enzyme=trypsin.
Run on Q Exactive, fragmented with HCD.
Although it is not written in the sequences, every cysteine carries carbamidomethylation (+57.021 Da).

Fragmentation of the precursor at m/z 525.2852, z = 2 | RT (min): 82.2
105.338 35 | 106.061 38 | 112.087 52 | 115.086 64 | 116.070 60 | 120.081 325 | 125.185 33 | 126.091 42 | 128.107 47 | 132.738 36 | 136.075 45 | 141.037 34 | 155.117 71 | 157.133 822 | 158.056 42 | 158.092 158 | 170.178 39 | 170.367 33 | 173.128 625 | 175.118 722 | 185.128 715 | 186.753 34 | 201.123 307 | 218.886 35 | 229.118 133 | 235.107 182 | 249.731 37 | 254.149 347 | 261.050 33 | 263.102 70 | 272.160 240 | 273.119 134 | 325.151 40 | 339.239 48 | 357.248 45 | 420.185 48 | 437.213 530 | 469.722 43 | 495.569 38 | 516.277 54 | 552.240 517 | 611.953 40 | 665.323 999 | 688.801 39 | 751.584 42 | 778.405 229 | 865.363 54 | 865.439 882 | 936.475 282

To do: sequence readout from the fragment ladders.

The 2+ precursor at m/z 525.2852 corresponds to a neutral mass of 1048.556 Da.

y ions read from the C-terminal end; the starting point is water plus a proton (19.018):
y1 175.118: +156.100 = R
y3 437.213: +262.095 = a gap that fits D + F, or M + M (order open)
y4 552.240: +115.027 = D
y5 665.323: +113.083 = L/I
y6 778.405: +113.082 = L/I
y7 865.439: +87.034 = S
y8 936.475: +71.036 = A
Subtracting the last y ion from MH+: 113.09 = L/I

b ions in order from the N-terminus, measured from a proton (1.007):
b2 185.128: +184.121 = a gap that fits A + L/I (order open)
b3 272.160: +87.032 = S

What the steps support is LASLLD{262.095}R; they leave the rest open. L is written for L/I.

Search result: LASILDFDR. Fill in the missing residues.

262.095: FD, 262.095 by calculation
The whole peptide comes to 1048.555 Da, against 1048.556 measured.

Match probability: 99%
Matched peaks:
112.087	immonium R-NH3
120.081	immonium F
157.133	a2
158.092	y1-NH3
173.128	SI-CO internal
175.118	y1
185.128	b2
201.123	SI internal
229.118	LD internal
235.107	DF-CO internal
254.149	b3-H2O
263.102	DF internal
272.160	b3
273.119	y2-NH3
420.185	y3-NH3
437.213	y3
516.277	precursor-H2O^2
552.240	y4
665.323	y5
778.405	y6
865.439	y7
936.475	y8